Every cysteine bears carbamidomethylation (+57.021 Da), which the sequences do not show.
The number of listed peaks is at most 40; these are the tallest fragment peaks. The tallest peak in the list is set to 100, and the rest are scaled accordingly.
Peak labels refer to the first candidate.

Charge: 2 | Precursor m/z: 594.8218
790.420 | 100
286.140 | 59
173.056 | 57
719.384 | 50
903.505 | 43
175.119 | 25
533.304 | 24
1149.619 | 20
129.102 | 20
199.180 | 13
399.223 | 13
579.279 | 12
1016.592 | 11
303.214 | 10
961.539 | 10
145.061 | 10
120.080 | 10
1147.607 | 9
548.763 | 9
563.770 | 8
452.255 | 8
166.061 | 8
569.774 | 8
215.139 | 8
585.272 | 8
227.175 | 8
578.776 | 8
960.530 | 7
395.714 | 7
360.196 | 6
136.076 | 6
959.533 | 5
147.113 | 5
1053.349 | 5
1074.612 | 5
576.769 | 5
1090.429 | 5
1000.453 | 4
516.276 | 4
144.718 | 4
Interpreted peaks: y6 = 790.420, b2 = 286.140, b1 = 173.056, y5 = 719.384, y7 = 903.505, y1 = 175.119, y4 = 533.304, int. LL-CO = 199.180, b3 = 399.223, y8 = 1016.592, y2 = 303.214, a1 = 145.061, y7^2+ = 452.255, int. LL = 227.175, y6^2+ = 395.714, y5^2+ = 360.196, y4-NH3 = 516.276
Sequence: (carb)-ELLAWTEKR - firm, 99%
Modified residues: carbamylation on the N-terminus
Chemical formula: C53H85N15O16
Monoisotopic mass: 1187.6299 Da
Matched intensity: 70%
Species: Homo sapiens
Measured neutral mass: 1187.629 Da

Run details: Sample species: Homo sapiens. Experimental condition: clinical group: histologically normal; time: adult; material: natural killer cells; extract: basic reversed-phase peptide fractionation; method: basic reversed-phase fractionation, LTQ Orbitrap Elite; fraction: 02. Proteins were digested with trypsin. Note that fragmentation was by HCD.